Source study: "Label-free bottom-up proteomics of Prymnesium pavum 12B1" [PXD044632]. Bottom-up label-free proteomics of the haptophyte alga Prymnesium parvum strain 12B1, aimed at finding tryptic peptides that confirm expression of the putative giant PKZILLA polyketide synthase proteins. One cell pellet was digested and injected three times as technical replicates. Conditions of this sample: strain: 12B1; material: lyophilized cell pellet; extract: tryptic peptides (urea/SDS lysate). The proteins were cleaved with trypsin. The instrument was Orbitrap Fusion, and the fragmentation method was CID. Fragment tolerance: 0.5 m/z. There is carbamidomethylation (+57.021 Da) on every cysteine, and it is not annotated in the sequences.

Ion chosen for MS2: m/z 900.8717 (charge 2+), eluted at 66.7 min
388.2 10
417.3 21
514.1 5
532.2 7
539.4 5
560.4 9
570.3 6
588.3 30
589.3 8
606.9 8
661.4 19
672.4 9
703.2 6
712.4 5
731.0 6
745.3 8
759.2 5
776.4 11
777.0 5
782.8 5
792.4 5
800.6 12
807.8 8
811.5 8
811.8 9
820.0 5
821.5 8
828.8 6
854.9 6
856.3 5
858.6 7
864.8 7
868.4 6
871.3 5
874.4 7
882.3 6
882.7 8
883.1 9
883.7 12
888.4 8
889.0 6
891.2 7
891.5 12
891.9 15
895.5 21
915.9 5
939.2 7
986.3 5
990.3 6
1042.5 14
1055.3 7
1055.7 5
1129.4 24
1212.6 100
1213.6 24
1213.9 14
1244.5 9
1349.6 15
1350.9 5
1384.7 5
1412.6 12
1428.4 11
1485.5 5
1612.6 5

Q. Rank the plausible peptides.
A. {"SGGGGGPSDSFSFEDNGAR": "99%"}

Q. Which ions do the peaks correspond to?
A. y10 (1129.4) | y8 (895.5) | y4 (417.3) | y6 (661.4) | prec-H2O++ (891.9) | y9 (1042.5) | y16++ (800.6) | y11 (1244.5) | b9 (672.4) | b11-H2O (888.4) | y5 (532.2) | b10 (759.2) | b15 (1384.7)